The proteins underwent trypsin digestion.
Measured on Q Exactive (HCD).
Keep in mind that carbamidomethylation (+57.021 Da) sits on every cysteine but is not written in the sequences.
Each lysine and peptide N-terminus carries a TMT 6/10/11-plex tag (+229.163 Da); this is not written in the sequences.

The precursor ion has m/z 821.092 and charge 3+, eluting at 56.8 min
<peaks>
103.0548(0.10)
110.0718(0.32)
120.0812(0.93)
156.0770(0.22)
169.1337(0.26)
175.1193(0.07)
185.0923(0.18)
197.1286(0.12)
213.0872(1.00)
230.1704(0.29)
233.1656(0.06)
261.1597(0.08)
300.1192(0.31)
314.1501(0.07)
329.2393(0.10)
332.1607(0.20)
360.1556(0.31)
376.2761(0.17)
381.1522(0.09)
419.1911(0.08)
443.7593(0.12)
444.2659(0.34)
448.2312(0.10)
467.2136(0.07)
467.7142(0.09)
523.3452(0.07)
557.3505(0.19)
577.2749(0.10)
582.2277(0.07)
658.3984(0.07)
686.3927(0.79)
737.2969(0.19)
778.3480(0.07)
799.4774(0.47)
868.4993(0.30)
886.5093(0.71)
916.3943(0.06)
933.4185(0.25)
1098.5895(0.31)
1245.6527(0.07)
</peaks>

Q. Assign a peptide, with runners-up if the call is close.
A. {"VDLEISPDFLAVPVGGHENSH": 0.99}

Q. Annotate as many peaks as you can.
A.
- H immonium, 110.0718
- F immonium, 120.0812
- y(1), 156.0770
- int VP-CO, 169.1337
- int SP, 185.0923
- int VP, 197.1286
- int PD, 213.0872
- whole tag, 230.1704
- int FL-CO, 233.1656
- int FL, 261.1597
- int SPD, 300.1192
- b(1), 329.2393
- int PDF, 360.1556
- int HEN, 381.1522
- b(2), 444.2659
- int PVGGH, 448.2312
- y(9)²⁺, 467.2136
- b(3), 557.3505
- int PVGGHE, 577.2749
- a(4), 658.3984
- b(4), 686.3927
- y(7), 737.2969
- b(5), 799.4774
- b(6)-H2O, 868.4993
- b(6), 886.5093
- y(9)-NH3, 916.3943
- y(9), 933.4185
- b(8), 1098.5895
- b(9), 1245.6527

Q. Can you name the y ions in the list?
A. y1, y7 and y9.

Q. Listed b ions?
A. b1, b2, b3, b4, b5, b6, b8 and b9.